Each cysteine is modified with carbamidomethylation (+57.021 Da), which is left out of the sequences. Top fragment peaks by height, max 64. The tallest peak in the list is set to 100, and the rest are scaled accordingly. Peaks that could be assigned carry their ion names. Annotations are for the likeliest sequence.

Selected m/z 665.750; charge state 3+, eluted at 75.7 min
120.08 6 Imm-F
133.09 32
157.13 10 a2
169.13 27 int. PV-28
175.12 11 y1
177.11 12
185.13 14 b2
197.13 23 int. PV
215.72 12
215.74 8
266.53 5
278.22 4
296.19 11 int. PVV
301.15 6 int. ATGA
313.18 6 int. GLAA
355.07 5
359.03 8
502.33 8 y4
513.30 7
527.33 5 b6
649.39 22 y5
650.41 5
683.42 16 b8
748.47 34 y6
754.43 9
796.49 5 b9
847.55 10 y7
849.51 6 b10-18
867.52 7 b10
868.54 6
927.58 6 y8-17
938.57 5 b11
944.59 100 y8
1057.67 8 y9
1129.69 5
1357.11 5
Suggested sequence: IATGALVGLAALPVVFTLLR - confident, 99%
Modified residues: none | Intensity explained: 74% | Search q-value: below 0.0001 | Protein match: Lipid uptake coordinator A (lucA, O69690) | Location: 46-65 | Measured neutral mass: 1994.228 Da | Order not fixed by the main ion series: I1-A2, T3-L6, V7-G8, T17-L19

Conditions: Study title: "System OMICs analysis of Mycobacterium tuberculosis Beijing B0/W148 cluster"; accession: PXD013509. Origin (species): Mycobacterium tuberculosis. Sample conditions: material: cells; medium: Middlebrook 7H9 with OADC; extract: whole-cell lysate, in-gel trypsin digest. Cleaved with trypsin. Run on Q Exactive.